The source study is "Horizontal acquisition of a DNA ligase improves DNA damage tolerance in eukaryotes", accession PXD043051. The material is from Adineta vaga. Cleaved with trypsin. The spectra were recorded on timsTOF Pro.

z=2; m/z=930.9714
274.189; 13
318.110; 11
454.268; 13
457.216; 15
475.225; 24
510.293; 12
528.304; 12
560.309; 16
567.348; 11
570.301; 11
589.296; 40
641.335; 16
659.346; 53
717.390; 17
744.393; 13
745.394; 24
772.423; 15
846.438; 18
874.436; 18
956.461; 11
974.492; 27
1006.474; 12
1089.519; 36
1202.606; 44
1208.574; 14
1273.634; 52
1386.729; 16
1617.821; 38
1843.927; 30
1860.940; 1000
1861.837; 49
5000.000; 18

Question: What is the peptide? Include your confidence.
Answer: LMETLAIDQEKADEVR - secure

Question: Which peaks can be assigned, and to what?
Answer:
274.19 y2+
457.22 b4-H2O+
475.23 b4+
570.30 b5-H2O+
589.30 y5+
641.34 b6-H2O+
659.35 b6+
717.39 y6+
744.39 y13++
772.42 b7+
846.44 y7+
874.44 y15++
974.49 y8+
1089.52 y9+
1202.61 y10+
1273.63 y11+
1386.73 y12+
1860.94 prec+

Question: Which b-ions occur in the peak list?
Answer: b4, b6 and b7.

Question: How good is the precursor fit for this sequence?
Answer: Using the theoretical m/z of 930.9722, one obtains an error of -0.9 ppm.

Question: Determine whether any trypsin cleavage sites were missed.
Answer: Number missed: 1, directly after K11.